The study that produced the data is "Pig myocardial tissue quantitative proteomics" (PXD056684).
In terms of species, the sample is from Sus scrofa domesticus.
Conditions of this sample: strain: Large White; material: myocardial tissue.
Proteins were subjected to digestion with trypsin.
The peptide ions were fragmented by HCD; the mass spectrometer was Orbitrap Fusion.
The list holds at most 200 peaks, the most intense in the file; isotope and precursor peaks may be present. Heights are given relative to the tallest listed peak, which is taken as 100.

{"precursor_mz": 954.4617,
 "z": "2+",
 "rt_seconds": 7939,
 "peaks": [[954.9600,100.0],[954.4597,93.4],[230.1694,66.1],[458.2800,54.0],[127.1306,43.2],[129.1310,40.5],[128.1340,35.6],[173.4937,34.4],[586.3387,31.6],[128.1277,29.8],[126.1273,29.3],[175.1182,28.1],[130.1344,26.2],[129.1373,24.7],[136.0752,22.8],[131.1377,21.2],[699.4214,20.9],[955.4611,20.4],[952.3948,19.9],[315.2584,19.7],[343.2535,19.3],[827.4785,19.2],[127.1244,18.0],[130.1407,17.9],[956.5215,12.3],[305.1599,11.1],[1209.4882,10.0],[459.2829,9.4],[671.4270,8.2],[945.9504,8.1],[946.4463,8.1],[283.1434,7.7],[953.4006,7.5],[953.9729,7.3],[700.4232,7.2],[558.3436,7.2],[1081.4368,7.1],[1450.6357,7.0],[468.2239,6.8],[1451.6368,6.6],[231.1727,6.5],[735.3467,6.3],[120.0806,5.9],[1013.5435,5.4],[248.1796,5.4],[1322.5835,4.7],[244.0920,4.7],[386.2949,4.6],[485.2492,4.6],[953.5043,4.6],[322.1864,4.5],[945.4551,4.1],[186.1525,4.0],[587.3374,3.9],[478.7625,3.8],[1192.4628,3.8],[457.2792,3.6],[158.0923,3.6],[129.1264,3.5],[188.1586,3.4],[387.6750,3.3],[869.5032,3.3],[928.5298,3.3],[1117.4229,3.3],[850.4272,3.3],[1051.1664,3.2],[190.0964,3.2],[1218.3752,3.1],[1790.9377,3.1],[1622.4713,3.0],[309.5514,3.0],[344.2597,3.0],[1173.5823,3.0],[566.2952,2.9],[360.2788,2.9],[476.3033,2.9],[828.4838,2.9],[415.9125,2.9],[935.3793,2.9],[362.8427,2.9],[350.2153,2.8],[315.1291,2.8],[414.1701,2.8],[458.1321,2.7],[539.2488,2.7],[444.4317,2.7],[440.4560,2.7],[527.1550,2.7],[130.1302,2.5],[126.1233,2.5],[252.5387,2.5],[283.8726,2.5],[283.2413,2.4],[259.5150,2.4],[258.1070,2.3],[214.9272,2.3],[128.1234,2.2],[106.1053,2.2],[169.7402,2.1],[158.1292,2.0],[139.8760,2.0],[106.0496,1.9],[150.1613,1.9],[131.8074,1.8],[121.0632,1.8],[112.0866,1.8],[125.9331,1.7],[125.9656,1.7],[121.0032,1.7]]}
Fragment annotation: 175.1182 y1 +R | 322.1864 y2 +F | 485.2492 y3 +Y | 735.3467 y5 +SY | 952.3948 y7 +GC(+57.02) | 1081.4368 y8 +E | 1209.4882 y9 +Q | 1322.5835 y10 +L | 1450.6357 y11 +Q | 343.2535 b1 +(+229.16)-I | 458.2800 b2 +D | 586.3387 b3 +Q | 699.4214 b4 +L | 827.4785 b5 +Q | 956.5215 b6 +E | 1013.5435 b7 +G | 1173.5823 b8 +C(+57.02) | 158.0923 y1-NH3 | 305.1599 y2-NH3 | 468.2239 y3-NH3 | 1192.4628 y9-NH3 | 315.2584 a1 | 558.3436 a3 | 671.4270 a4 | 928.5298 a6 | 945.4551 precursor-H2O 2+ | 945.9504 precursor-NH3 2+ | 954.4597 precursor 2+ | 244.0920 DQ internal | 258.1070 QE internal | 315.1291 QEG internal | 112.0866 R-NH3 immonium | 120.0806 F immonium | 136.0752 Y immonium | 230.1694 intact tag | 126.1233 reporter ion | 126.1273 reporter ion | 127.1244 reporter ion | 127.1306 reporter ion | 128.1234 reporter ion | 128.1277 reporter ion | 128.1340 reporter ion | 129.1264 reporter ion | 129.1310 reporter ion | 129.1373 reporter ion | 130.1302 reporter ion | 130.1344 reporter ion | 130.1407 reporter ion | 131.1377 reporter ion | 231.1727 intact tag M+1 | 344.2597 b1 M+1 | 459.2829 b2 M+1 | 587.3374 b3 M+1 | 700.4232 b4 M+1 | 828.4838 b5 M+1 | 946.4463 precursor-NH3 2+ M+1 | 953.4006 y7 M+1 | 954.9600 precursor 2+ M+1 | 955.4611 precursor 2+ M+2 | 1451.6368 y11 M+1
Matches:
1. (+229.16)-IDQLQEGC(+57.02)SYYFR | 99%
PTMs: a TMT 6/10/11-plex tag on the N-terminus and carbamidomethylation on C8
Elemental formula: C82[13C]4H127N20[15N]O26S
Precursor error: +0.1 ppm
Intensity explained: 85%
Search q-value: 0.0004
Residues the ladder does not order: S9-Y10